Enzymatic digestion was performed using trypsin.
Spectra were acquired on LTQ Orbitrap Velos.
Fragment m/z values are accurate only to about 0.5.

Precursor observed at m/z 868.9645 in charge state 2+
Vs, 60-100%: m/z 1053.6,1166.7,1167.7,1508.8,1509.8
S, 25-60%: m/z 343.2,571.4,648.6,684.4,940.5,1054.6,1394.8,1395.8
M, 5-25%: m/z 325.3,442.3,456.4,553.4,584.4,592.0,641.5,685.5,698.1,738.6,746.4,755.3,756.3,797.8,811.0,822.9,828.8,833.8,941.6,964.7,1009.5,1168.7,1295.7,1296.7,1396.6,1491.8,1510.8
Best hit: LFQDHDLALLEVNPL
Assignment confidence: 99%
Monoisotopic mass: 1735.9145 Da; Explained intensity: 81%; Neutral mass: 1735.914 Da; Stretches of unproven order: L1-H5, D6-A8, P14-L15
What each peak is:
  325.3 y3-H2O
  343.2 y3
  442.3 y4
  553.4 y5-H2O
  571.4 y5
  641.5 b5
  648.6 b11++
  684.4 y6
  685.5 y6 isotope
  698.1 b12++
  940.5 b8
  941.6 b8 isotope
  964.7 y9-NH3
  1053.6 b9
  1054.6 b9 isotope
  1166.7 b10
  1167.7 b10 isotope
  1295.7 b11
  1296.7 b11 isotope
  1394.8 b12
  1395.8 b12 isotope
  1491.8 b13-NH3
  1508.8 b13
  1509.8 b13 isotope